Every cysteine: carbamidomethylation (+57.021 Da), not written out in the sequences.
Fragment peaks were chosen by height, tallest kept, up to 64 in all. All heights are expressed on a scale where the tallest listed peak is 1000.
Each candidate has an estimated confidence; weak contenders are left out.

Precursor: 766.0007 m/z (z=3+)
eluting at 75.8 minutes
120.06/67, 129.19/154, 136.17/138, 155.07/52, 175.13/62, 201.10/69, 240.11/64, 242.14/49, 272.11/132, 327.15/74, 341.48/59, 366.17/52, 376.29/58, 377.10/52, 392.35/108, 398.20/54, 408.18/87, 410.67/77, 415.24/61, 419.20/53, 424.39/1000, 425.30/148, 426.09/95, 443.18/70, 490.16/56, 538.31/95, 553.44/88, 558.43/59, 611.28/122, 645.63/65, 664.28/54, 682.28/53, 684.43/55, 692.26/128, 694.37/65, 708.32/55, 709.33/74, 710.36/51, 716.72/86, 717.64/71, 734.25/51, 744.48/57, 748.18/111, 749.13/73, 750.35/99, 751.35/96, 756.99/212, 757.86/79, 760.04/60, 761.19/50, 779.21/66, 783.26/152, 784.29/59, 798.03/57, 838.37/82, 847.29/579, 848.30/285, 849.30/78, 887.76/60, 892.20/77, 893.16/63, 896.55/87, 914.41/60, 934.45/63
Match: QQSVPAASSYDSPMPPSM(ox)EDR
Chance of being right: 98%
Calculated monoisotopic mass: 2294.9784 Da
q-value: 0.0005
Measured neutral mass: 2294.980 Da
Residues whose order the peaks leave open: S3-V4, P5-A7, S8-S12, P13-M14, P16-M18, E19-D20
Labelled peaks: y7²⁺ (424.39), y7 (847.29), y7 iso1 (848.30), b2²⁺ (129.19), immonium Y (136.17), y2-H2O (272.11), b6 or b12²⁺ (611.28), y6 (750.35), y9²⁺ (538.31), b9-H2O (838.37), b4 (443.18), b2-NH3 (240.11), y1 (175.13), b7-H2O (664.28), y3 (419.20), b7 (682.28)

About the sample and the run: Digestion of the proteins employed trypsin. Fragment ions were generated by HCD. Fragment masses are of low resolution, good to about 0.5 m/z.